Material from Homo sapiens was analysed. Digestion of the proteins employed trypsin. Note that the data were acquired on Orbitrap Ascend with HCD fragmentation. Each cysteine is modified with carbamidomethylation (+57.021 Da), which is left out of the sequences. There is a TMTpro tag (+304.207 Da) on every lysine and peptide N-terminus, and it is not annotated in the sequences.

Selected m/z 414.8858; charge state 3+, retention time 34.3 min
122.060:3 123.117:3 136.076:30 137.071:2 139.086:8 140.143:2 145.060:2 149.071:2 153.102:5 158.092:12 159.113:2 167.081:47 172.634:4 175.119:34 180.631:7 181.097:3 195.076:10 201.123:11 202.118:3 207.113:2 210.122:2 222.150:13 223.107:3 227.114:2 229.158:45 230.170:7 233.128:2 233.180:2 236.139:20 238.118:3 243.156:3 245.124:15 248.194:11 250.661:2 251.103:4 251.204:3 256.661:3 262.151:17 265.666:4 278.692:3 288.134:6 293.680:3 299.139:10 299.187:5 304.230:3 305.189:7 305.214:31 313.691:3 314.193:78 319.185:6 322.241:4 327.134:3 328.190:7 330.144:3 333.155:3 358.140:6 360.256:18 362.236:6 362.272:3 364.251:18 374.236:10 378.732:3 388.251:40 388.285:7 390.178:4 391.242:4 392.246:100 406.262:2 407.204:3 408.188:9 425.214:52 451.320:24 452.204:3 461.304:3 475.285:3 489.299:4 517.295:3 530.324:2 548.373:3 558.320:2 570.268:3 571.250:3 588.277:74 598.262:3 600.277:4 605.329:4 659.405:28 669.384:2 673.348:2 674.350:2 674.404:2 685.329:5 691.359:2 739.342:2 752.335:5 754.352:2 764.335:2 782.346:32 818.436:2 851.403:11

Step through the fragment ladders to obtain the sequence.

The uncharged mass of the precursor at m/z 414.8858 (3+) is 1241.636 Da.

y series, read from the C-terminus, starting from water plus a proton (19.018):
y1 175.119: +156.101 = R
y2 262.151: +87.032 = S
y3 425.214: +163.063 = Y
y4 588.277: +163.063 = Y
y5 685.329: +97.052 = P
y6 754.352: +69.023 = S(-18.01)
y7 851.403: +97.051 = P
How far from the last y ion to MH+? 391.24 = S with the terminal +304.21

For the b series, read from the N-terminus and start from a proton (1.007):
b1 392.246: +391.239 = S with the terminal +304.21
b2 489.299: +97.053 = P
b3 558.320: +69.021 = S(-18.01)
b5 818.436: +260.116 = a gap that could be L/I + M(+15.99), or P + Y
End of the b ladder to MH+ - H2O: 406.20 = a gap that this step does not resolve

Peptide: SPS(-18.01)PYYSR | calculated mass: 1241.637 Da.

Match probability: 90%
Peak labels: y1 at 175.119, y2 at 262.151, y3 at 425.214, y4 at 588.277, y5 at 685.329, y6 at 754.352, y7 at 851.403, b1 at 392.246, b2 at 489.299, b3 at 558.320, b5 at 818.436, y1-NH3 at 158.092, y2-NH3 at 245.124, y3-H2O at 407.204, y3-NH3 at 408.188, y4-H2O at 570.268, y4-NH3 at 571.250, a1 at 364.251, a2 at 461.304, a3 at 530.324, int(S(-18.01)PY) at 330.144, immonium Y at 136.076, tag ion at 305.214